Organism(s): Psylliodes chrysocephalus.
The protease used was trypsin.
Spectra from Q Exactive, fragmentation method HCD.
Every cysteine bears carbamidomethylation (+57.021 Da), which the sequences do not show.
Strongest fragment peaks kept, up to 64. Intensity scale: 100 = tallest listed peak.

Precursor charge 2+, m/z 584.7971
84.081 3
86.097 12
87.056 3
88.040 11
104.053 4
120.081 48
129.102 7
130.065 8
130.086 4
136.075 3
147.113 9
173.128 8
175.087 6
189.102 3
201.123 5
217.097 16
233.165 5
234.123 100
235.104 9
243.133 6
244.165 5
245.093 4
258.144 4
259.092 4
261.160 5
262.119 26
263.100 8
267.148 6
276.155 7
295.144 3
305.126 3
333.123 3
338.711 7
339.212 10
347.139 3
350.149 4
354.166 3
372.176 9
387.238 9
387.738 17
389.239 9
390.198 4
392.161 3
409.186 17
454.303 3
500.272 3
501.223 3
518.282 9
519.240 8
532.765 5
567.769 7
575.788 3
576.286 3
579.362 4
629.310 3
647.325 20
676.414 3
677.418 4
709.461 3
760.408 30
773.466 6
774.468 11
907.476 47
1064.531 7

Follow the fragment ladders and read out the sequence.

The neutral mass calculated from the precursor m/z 584.7971 and charge 2+ is 1167.580 Da.

For the y series, read from the C-terminus and start from water plus a proton (19.018):
y1 147.113: +128.095 = K
y2 276.155: +129.042 = E
y3 389.239: +113.084 = L/I
y4 518.282: +129.043 = E
y5 647.325: +129.043 = E
y6 760.408: +113.083 = L/I
y7 907.476: +147.068 = F
From the final y ion to the full peptide (MH+): 261.11 = a gap (could be F + N, in either order)

With a proton (1.007) as the starting point, the b ladder from the N-terminus reads:
b2 262.119: +261.112 = a gap (could be F + N, in either order)
b3 409.186: +147.067 = F

Result: <261.112>FLEELEK, incomplete where a mass is shown. Each L may be isoleucine.

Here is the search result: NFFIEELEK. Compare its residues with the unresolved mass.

261.112 = NF (calculated 261.111)
Total: 1167.581 Da calculated, 1167.580 Da from the precursor.

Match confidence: very strong, 99%
Fragment ions:
m/z 84.081: imm K-17
m/z 86.097: imm L/I
m/z 87.056: a1
m/z 120.081: imm F
m/z 129.102: y1-18
m/z 130.086: y1-17
m/z 147.113: y1
m/z 233.165: int FI-28
m/z 234.123: a2
m/z 243.133: int IE
m/z 245.093: b2-17
m/z 258.144: y2-18
m/z 259.092: int EE
m/z 261.160: int FI
m/z 262.119: b2
m/z 267.148: int FF-28
m/z 276.155: y2
m/z 295.144: int FF
m/z 354.166: int IEE-18
m/z 372.176: int IEE
m/z 389.239: y3
m/z 392.161: b3-17
m/z 409.186: b3
m/z 500.272: y4-18
m/z 518.282: y4
m/z 575.788: parent-18^2
m/z 576.286: parent-17^2
m/z 629.310: y5-18
m/z 647.325: y5
m/z 760.408: y6
m/z 907.476: y7